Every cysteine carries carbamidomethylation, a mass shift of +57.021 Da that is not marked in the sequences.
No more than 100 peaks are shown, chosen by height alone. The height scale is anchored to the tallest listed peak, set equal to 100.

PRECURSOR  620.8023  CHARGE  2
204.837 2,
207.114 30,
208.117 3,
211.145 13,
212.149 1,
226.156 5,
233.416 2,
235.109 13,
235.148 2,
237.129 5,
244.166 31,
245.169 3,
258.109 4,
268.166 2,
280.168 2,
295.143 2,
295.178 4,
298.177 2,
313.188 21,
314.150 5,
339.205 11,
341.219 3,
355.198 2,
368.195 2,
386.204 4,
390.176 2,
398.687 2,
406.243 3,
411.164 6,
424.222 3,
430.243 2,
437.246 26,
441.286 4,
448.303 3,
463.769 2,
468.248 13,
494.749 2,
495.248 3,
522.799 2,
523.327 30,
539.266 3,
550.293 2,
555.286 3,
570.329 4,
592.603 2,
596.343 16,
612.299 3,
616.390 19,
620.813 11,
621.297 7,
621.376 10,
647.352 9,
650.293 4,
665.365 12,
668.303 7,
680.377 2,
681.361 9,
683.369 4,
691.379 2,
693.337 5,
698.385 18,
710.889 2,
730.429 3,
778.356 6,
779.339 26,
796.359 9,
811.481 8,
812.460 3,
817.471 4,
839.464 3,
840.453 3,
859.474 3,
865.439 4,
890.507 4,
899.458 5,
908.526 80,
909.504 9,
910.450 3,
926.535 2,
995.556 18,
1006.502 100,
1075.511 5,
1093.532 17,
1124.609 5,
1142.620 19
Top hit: FSPIQEKS[Phospho]PK (confidence 99%)
Molecular formula: C53H86N13O19P
Explained intensity: 66%
Bonds covered: 7 of 9
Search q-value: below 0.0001
Protein match: Mitotic checkpoint serine/threonine-protein kinase BUB1 (BUB1, O43683)
Neutral mass: 1239.590 Da
Order not shown by the fragments: P3-I4, P9-K10
Peak identities:
* 244.166 = y2
* 411.164 = y3
* 539.266 = y4
* 668.303 = y5
* 796.359 = y6
* 398.687 = y6²⁺
* 1006.502 = y8
* 1093.532 = y9
* 235.109 = b2
* 226.156 = y2-H2O
* 313.188 = y3-H3PO4
* 441.286 = y4-H3PO4
* 570.329 = y5-H3PO4
* 650.293 = y5-H2O
* 698.385 = y6-H3PO4
* 778.356 = y6-H2O
* 779.339 = y6-NH3
* 390.176 = y6-NH3²⁺
* 406.243 = y7-H3PO4²⁺
* 908.526 = y8-H3PO4
* 494.749 = y8-H2O²⁺
* 995.556 = y9-H3PO4
* 1075.511 = y9-H2O
* 314.150 = b3-H2O
* 899.458 = b8-H3PO4
* 207.114 = a2
* 612.299 = precursor-NH3²⁺
* 211.145 = internal PI
* 258.109 = internal QE
* 280.168 = internal SPI-H2O
* 298.177 = internal SPI
* 339.205 = internal PIQ
* 368.195 = internal QEK-H2O
* 386.204 = internal QEK
* 468.248 = internal PIQE
* 596.343 = internal PIQEK
* 208.117 = a2 13C
* 212.149 = internal PI 13C
* 245.169 = y2 13C
* 495.248 = y8-H2O²⁺ 13C

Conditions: The biological source of the sample is Homo sapiens. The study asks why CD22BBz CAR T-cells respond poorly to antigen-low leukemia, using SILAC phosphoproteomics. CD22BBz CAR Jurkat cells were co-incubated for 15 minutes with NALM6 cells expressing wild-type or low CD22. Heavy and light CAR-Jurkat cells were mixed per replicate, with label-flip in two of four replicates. Protein cleavage by trypsin. Data were collected on Q Exactive HF-X. These are deconvoluted peaks, so an ion of higher charge, the precursor included, can appear at its 1+ m/z.